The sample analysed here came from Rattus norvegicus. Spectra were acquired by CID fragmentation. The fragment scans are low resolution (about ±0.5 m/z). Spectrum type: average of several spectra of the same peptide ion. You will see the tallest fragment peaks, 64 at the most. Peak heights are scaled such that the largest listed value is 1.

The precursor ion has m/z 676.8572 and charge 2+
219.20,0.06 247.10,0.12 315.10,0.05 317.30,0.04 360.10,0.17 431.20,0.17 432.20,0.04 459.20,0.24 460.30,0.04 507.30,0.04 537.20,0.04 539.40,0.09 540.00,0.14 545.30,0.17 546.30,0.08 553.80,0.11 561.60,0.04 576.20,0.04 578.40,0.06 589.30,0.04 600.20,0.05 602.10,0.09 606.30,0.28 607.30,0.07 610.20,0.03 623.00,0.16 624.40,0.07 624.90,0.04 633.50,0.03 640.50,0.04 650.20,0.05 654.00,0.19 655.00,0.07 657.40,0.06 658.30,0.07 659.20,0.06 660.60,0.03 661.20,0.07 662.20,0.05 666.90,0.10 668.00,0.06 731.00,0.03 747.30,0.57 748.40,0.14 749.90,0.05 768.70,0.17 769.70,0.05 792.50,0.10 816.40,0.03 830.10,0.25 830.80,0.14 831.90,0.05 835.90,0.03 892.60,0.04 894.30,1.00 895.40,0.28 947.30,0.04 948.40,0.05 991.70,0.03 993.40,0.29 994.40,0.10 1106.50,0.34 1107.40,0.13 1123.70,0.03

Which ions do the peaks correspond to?
537.20 -> y4, 650.20 -> y5, 747.30 -> y6, 894.30 -> y7, 993.40 -> y8, 1106.50 -> y9, 553.80 -> y9++, 247.10 -> b2, 360.10 -> b3, 459.20 -> b4, 606.30 -> b5, 816.40 -> b7, 219.20 -> a2, 431.20 -> a4, 460.30 -> b4 isotope, 607.30 -> b5 isotope, 748.40 -> y6 isotope, 895.40 -> y7 isotope, 994.40 -> y8 isotope, 1107.40 -> y9 isotope

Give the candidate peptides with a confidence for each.
FVLVFPLMYHS (confident)

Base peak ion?
The peak at m/z 894.30 belongs to y7, i.e. the last 7 residues (FPLMYHS), charge 1+.

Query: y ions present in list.
y4, y5, y6, y7, y8 and y9.